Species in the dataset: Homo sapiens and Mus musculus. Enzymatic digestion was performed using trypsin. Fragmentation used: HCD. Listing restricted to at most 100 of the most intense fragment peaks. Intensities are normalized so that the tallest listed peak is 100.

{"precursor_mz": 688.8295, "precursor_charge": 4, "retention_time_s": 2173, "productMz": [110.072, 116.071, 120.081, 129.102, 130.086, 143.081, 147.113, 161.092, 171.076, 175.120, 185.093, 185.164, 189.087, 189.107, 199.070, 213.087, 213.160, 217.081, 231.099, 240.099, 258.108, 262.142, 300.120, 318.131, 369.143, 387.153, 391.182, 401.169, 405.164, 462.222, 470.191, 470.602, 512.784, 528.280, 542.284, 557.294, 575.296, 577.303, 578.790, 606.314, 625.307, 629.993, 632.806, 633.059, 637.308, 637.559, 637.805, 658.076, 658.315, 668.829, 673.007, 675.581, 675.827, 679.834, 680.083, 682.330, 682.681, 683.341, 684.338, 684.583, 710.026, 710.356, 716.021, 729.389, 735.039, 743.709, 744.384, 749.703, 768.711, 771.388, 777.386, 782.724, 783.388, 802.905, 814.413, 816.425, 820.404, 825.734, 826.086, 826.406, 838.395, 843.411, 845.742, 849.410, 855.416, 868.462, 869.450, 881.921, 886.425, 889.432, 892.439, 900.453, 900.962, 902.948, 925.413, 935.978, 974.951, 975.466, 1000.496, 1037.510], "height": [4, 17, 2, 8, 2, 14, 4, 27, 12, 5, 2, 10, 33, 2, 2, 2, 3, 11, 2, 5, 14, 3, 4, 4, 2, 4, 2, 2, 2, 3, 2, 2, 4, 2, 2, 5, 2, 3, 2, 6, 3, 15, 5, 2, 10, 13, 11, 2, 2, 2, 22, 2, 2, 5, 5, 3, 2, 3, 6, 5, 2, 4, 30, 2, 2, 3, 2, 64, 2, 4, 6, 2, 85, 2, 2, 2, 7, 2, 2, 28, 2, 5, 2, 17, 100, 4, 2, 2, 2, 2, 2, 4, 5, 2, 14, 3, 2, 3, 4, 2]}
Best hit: STSETTEEAFSSSVRERPPEEVAAR
Confidence in the match: very high, 99%
Other contenders: none in contention
Formula: C113H182N34O46
Calculated monoisotopic mass: 2751.2947 Da
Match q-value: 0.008
Protein match: MICOS complex subunit Mic60 (Immt, Q8CAQ8)
Residues: 180-204
Taxon: Mus musculus
Precursor neutral mass: 2751.289 Da
Stretches of unproven order: S1-T2, S12-R15, P19-A24
Assigned peaks:
120.081: Imm-F
143.081: int(AA)
161.092: a2
171.076: b2-H2O
175.120: y1
189.087: b2
199.070: int(SE-H2O)
213.087: int(ET-H2O)
217.081: int(SE)
231.099: int(ET)
258.108: b3-H2O
300.120: int(TSE-H2O)
318.131: int(TSE)
387.153: b4-H2O
405.164: b4
512.784: y9++
528.280: y14+++
557.294: y15+++
577.303: y10++
606.314: y16+++
629.993: y17+++
673.007: y18+++
684.338: precursor-H2O++++
684.583: precursor-NH3++++
716.021: y19+++
749.703: y20+++
771.388: y7
783.388: y21+++
826.406: y22+++
855.416: y23+++
868.462: y8
900.453: y16-NH3++
900.962: y16-NH3++ 13C
935.978: y17-NH3++
1000.496: y18-NH3++